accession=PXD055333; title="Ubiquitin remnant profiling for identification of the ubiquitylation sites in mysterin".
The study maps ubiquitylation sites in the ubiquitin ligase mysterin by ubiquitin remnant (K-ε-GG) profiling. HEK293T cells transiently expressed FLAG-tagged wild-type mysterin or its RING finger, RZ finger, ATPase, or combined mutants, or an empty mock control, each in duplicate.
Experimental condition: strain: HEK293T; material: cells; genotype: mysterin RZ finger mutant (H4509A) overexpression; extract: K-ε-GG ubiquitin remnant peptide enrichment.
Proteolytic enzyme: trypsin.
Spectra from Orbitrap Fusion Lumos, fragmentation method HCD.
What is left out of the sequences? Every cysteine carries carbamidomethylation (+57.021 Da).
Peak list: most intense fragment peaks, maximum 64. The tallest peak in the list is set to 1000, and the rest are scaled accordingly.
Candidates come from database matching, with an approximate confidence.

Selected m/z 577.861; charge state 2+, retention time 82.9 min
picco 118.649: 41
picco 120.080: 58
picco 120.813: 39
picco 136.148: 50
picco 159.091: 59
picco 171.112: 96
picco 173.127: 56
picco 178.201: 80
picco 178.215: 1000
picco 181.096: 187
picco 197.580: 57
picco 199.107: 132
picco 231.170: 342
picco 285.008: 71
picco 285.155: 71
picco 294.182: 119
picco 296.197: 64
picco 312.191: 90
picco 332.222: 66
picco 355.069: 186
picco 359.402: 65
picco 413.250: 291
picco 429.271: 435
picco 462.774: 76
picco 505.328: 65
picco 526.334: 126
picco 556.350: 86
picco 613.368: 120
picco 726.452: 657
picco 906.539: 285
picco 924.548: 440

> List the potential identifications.
LSLK[GG]GIPTLV
How sure: very strong, 99%

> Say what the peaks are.
  231.17 y2
  332.22 y3
  429.27 y4
  556.35 b4
  613.37 b5
  726.45 b6
  924.55 b8
  462.77 b8²⁺
  296.20 b3-H2O
  906.54 b8-H2O
  173.13 a2
  171.11 GI internal
  181.10 PT-H2O internal
  199.11 PT internal
  294.18 IPT-H2O internal
  312.19 IPT internal
  413.25 LK[GG]G internal
  526.33 LK[GG]GI internal

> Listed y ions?
y2, y3 and y4.

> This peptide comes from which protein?
E3 ubiquitin-protein ligase RNF213 (RNF213, Q63HN8), residues 4971 to 4980.

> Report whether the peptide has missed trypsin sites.
Zero.

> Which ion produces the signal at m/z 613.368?
The identity of the m/z 613.368 peak is b5: the first 5 residues (LSLKG), charge 1+.